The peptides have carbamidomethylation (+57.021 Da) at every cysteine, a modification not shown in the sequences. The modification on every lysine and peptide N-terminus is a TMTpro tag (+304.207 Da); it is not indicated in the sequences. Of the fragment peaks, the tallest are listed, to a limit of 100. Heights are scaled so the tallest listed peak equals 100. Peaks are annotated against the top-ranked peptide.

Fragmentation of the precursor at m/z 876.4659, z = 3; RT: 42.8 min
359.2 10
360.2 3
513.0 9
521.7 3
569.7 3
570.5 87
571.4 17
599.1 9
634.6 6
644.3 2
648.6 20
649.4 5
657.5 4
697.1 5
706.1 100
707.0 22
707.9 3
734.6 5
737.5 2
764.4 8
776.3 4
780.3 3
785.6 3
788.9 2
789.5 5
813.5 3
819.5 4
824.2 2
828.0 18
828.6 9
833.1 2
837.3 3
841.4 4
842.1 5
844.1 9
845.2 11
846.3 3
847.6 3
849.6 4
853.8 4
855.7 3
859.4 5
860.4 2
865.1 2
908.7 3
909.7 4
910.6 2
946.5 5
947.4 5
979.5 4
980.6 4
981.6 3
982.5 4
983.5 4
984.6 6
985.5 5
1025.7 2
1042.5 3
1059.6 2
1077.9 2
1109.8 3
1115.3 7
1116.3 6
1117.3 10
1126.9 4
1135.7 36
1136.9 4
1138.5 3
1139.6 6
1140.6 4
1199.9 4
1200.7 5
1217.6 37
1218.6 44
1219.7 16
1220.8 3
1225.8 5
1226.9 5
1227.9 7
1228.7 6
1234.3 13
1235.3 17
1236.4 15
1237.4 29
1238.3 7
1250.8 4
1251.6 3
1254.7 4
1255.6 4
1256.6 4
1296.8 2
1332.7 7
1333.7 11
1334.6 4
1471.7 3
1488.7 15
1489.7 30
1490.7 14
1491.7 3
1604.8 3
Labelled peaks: y3 (359.2), y6 (644.3), y8 (845.2), y9 (946.5), y10 (1059.6), y12 (1217.6), y13 (1332.7), y15 (1488.7), b1 (737.5), b4^2 (513.0), b5 (1139.6), b5^2 (570.5), b6^2 (599.1), b7^2 (648.6), b8^2 (706.1), y3+i (360.2), y8+i (846.3), b5+i (1140.6)
Possible identities:
* KGTEN(deam)GVN(deam)GTLTSNVADSPR (confidence 95%)
Modified residues: deamidation on N5 and deamidation on N8
Elemental formula: C97[13C]14H185N27[15N]4O41
Precursor mass error: +2.4 ppm
Matched intensity: 37%
Bonds covered: 11 of 19
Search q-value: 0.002
Source protein: Translocating chain-associated membrane protein 1 (TRAM1, Q15629)
Position in protein: 348-367
Taxon: Homo sapiens
Observed mass: 2626.376 Da
Order not fixed by the main ion series: G2-E4, G9-T10, S13-N14, V15-D17, S18-R20

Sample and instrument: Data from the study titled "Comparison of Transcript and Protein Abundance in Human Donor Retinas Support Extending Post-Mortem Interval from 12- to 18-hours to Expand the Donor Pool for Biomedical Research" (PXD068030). Organism of origin: Homo sapiens. Conditions of this sample: material: retina (macular punch inferior to fovea); mixed in multiplex: post-mortem interval 12 h and 18 h, 7 donors; fraction: high pH fraction 21% acetonitrile. Proteolysis: trypsin. The peptide ions were fragmented by CID; the mass spectrometer was Orbitrap Eclipse. MS2 resolution: low (0.5 m/z tolerance).